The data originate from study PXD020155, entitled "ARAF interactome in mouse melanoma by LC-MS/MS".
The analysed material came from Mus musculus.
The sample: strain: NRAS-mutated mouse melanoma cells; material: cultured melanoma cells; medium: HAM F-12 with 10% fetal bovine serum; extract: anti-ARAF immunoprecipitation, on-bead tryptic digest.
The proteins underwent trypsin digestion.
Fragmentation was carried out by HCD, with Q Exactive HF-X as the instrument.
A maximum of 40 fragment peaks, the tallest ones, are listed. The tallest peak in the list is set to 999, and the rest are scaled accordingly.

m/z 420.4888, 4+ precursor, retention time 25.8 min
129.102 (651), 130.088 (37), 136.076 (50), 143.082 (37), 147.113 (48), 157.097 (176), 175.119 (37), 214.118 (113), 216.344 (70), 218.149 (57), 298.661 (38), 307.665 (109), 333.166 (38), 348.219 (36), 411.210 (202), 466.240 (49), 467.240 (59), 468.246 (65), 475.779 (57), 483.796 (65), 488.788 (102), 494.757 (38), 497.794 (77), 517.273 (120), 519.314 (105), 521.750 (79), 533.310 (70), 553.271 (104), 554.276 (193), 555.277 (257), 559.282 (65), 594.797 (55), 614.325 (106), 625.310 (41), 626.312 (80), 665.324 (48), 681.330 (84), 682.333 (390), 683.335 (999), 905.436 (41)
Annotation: y1 +R (175.119) | y5 (517.273) | y6 +P (614.325) | y6++ (307.665) | b6++ (348.219) | b9++ +PTT (497.794) | b10++ +A (533.310) | y6-H2O++ (298.661) | b9-H2O++ (488.788)
Sequence: RLPRATPTTAPGTSPR, probability 90%
Modified residues: none
Formula: C71H123N25O22
Calculated monoisotopic mass: 1677.9275 Da
Precursor error: -0.8 ppm
Bond coverage: 5 of 15
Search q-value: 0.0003
Protein match: Arf-GAP with GTPase, ANK repeat and PH domain-containing protein 3 (Agap3, Q8VHH5)
Location: 465-480
Measured neutral mass: 1677.926 Da
Order taken from the database: R1-T6, P7-T9, G12-P15
Probably mixed in: GVGASGSFR (2+), giving b2 (157.097) | b3 (214.118) | y4 (466.240) | y5 (553.271) | y7 (681.330)